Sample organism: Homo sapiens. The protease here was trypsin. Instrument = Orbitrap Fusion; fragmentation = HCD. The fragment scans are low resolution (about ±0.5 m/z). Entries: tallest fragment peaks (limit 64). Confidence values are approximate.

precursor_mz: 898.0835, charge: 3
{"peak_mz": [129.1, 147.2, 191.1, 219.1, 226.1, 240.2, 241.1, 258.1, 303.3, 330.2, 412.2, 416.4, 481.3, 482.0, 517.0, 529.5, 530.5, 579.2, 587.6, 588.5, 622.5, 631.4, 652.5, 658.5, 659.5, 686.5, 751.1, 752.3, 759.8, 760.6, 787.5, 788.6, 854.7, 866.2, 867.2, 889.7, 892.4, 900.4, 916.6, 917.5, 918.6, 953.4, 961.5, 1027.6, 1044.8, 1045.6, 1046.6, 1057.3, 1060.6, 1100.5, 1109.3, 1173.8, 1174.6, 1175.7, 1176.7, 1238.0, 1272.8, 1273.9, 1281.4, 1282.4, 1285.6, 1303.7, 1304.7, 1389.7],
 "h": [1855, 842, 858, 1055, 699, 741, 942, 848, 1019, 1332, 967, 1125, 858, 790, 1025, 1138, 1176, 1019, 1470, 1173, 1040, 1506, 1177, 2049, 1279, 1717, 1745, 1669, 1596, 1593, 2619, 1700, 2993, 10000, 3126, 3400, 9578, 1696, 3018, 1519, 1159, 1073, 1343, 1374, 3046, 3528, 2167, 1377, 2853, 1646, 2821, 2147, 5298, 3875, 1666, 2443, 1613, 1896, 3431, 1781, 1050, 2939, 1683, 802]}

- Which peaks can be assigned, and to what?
  y1 (147.2) | y2 (303.3) | y3 (416.4) | y4 (529.5) | y5 (658.5) | y6 (787.5) | y7 (916.6) | y8 (1045.6) | y10 (1303.7) | y10^2 (652.5) | y14^2 (866.2) | y17^2 (1044.8) | y18^2 (1109.3) | y20^2 (1238.0) | y21^2 (1281.4) | y21^3 (854.7) | b2 (219.1) | b8 (961.5) | b8^2 (481.3) | b9 (1060.6) | b11^2 (631.4) | b12 (1389.7) | b16^2 (953.4) | b21^2 (1273.9) | y1-18 (129.1) | y8-18 (1027.6) | b3-18 (330.2) | b11-18^2 (622.5) | b12-18^2 (686.5) | a2 (191.1) | b13-18^2 or y12-18^2 (751.1) | b13^2 or y12^2 (759.8) | y9 or b10 (1174.6) | prec-18^3 (892.4) | y6 isotope (788.6) | y7 isotope (917.5) | y8 isotope (1046.6) | y10 isotope (1304.7)

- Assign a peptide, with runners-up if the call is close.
  MSEQEAREVNSQEEEEEELLRK, probability 99%

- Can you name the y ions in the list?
  y1, y2, y3, y4, y5, y6, y7, y8, y10, y14, y17, y18, y20 and y21.